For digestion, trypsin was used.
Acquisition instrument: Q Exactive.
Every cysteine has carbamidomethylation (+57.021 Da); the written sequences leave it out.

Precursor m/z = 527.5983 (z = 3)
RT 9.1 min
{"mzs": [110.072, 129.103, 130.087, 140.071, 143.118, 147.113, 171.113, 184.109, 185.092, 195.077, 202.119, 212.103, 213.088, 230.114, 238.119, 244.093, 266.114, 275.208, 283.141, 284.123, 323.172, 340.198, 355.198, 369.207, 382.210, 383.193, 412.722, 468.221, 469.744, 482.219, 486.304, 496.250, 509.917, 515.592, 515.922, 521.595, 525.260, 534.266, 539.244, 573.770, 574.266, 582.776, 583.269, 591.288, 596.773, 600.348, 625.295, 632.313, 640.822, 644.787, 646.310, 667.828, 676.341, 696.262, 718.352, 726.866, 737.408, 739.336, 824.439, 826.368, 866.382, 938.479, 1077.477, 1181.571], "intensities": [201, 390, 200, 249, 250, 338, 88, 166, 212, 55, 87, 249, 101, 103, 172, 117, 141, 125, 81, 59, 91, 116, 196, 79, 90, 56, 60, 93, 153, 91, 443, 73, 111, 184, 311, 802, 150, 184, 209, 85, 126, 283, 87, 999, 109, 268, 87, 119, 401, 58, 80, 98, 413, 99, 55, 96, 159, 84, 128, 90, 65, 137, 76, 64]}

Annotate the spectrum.
591.288: y10(2+) | 521.595: prec-18(3+) | 486.304: y4 | 676.341: y12(2+) | 640.822: y11(2+) | 129.103: y1-18 | 147.113: y1 | 582.776: y10-17(2+) | 600.348: y5 | 143.118: int AV-28 | 212.103: b2-18 | 539.244: b10-18(2+) | 110.072: immonium H | 130.087: y1-17 | 534.266: y9(2+) | 737.408: y6 | 469.744: y8(2+) | 525.260: y9-18(2+) | 938.479: y8 | 824.439: y7 | 275.208: y2 | 632.313: y11-17(2+) | 244.093: int NE | 340.198: int PNK | 596.773: b11(2+) | 230.114: b2 | 213.088: b2-17 | 667.828: y12-17(2+) | 726.866: y13(2+) | 482.219: b9-18(2+) | 382.210: b4-18 | 826.368: b8-18 | 171.113: int AV | 625.295: b6-18 | 202.119: a2 | 739.336: b7-18 | 283.141: b3-18 | 369.207: y6(2+) | 1077.477: b10-18 | 496.250: b5-18 | 1181.571: y10 | 412.722: y7(2+) | 284.123: b3-17 | 644.787: b12-18(2+) | 383.193: b4-17 | 718.352: y13-17(2+)

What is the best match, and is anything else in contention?
QTAVNENSHNPNKK
How sure: almost certain, 99%

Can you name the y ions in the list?
y1, y2, y4, y5, y6, y7, y8, y9, y10, y11, y12 and y13.

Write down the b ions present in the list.
b2 and b11.